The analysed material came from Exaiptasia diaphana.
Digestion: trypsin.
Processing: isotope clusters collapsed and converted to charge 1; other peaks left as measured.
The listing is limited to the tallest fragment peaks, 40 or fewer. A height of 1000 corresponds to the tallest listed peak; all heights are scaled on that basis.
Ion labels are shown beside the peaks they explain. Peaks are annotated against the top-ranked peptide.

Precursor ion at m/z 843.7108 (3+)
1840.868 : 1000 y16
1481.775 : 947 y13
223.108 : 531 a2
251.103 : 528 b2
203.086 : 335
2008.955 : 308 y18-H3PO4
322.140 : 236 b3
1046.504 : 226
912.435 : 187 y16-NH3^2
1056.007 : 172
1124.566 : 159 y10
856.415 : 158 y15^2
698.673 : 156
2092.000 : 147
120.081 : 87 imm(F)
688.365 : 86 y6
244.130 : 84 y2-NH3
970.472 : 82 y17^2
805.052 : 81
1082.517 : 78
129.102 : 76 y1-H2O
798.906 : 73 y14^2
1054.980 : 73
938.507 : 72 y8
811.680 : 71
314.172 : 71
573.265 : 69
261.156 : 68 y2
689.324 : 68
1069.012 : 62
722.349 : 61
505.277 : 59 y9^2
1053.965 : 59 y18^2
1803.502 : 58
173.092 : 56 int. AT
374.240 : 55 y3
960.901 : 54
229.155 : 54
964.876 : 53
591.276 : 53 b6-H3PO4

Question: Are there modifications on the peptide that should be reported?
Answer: Yes, it has phosphorylation on S5.

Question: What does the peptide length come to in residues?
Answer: 22 residues in total.

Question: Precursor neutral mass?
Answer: Result 2528.111 Da; calc: (m/z − 1.00728) × 3.

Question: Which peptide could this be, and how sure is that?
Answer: {"SYATS[Phospho]VEDDPFIDAHIANELNK": "85%", "SYAT[Phospho]SVEDDPFIDAHIANELNK": "15%"}
Localization is not certain.

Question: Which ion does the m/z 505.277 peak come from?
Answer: Identity of m/z 505.277: y9^2 - the last 9 residues (AHIANELNK), charge 2+.